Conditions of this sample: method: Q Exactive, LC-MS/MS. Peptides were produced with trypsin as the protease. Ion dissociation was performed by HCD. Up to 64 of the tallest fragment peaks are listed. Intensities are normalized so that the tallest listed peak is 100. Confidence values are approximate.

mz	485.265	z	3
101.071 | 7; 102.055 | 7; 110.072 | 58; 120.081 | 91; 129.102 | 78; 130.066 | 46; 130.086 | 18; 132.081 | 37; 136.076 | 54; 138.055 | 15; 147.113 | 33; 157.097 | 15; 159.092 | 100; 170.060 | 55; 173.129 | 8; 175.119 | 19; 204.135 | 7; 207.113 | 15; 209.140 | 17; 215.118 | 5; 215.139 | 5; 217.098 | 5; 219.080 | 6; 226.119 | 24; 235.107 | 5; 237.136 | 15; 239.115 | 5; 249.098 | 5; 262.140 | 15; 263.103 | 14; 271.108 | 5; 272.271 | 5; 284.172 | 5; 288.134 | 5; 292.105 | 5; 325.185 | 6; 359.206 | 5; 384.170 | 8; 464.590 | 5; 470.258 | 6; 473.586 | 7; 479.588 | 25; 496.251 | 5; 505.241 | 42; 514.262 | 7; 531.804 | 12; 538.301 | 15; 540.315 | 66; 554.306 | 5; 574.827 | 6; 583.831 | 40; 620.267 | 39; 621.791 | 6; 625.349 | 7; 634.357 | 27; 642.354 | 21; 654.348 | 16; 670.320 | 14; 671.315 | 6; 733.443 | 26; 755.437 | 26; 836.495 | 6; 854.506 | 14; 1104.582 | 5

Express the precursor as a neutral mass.
1452.773 Da [(m/z − 1.00728) × 3].

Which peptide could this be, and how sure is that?
WTSPQVIKETHK - 0.99

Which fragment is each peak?
  101.071 Q immonium
  102.055 E immonium
  110.072 H immonium
  129.102 y1-H2O
  130.086 y1-NH3
  147.113 y1
  159.092 W immonium
  284.172 y2
  288.134 b2
  325.185 PQV internal
  479.588 prec-NH3+++
  496.251 y4-H2O
  514.262 y4
  531.804 y9-NH3++
  540.315 y9++
  574.827 y10-H2O++
  583.831 y10++
  625.349 y11-H2O++
  634.357 y11++
  642.354 y5
  654.348 b11++
  755.437 y6
  836.495 y7-H2O
  854.506 y7

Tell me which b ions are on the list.
b2 and b11.